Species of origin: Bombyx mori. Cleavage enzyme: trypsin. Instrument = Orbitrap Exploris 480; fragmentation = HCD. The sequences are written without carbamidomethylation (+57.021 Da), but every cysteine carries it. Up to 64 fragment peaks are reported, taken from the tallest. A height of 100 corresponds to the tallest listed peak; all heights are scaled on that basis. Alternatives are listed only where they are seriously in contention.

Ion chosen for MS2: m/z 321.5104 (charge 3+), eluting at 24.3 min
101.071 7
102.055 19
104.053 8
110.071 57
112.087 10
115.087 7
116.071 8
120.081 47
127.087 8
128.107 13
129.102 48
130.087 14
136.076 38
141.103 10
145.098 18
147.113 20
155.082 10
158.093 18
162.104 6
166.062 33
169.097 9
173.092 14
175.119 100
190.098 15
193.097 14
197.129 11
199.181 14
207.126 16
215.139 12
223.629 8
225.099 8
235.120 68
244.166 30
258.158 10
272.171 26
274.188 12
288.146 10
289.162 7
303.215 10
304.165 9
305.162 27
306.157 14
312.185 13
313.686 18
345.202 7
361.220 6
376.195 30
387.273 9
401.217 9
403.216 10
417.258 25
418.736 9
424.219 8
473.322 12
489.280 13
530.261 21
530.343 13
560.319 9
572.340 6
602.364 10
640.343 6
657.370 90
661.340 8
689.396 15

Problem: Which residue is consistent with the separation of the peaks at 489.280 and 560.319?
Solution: The difference is 71.039, which corresponds to alanine (A), residue mass 71.037.

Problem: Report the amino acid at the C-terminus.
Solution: The residue is arginine (R).

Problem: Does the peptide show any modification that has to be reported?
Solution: No.

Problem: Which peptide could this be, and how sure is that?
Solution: {"APHPALSNR": 0.99}

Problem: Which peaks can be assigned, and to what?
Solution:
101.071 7 none
102.055 19 none
104.053 8 none
110.071 57 imm. H
112.087 10 imm. R-NH3
115.087 7 none
116.071 8 none
120.081 47 none
127.087 8 none
128.107 13 none
129.102 48 none
130.087 14 none
136.076 38 none
141.103 10 a2
145.098 18 none
147.113 20 none
155.082 10 none
158.093 18 y1-NH3
162.104 6 none
166.062 33 none
169.097 9 b2
173.092 14 none
175.119 100 y1
190.098 15 none
193.097 14 none
197.129 11 none
199.181 14 none
207.126 16 none
215.139 12 none
223.629 8 none
225.099 8 none
235.120 68 none
244.166 30 none
258.158 10 none
272.171 26 none
274.188 12 none
288.146 10 b3-H2O
289.162 7 y2
303.215 10 none
304.165 9 none
305.162 27 none
306.157 14 b3
312.185 13 none
313.686 18 none
345.202 7 none
361.220 6 none
376.195 30 y3
387.273 9 none
401.217 9 none
403.216 10 none
417.258 25 none
418.736 9 none
424.219 8 none
473.322 12 none
489.280 13 y4
530.261 21 none
530.343 13 none
560.319 9 y5
572.340 6 none
602.364 10 none
640.343 6 y6-NH3
657.370 90 y6
661.340 8 none
689.396 15 none

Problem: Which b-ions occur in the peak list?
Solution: b2 and b3.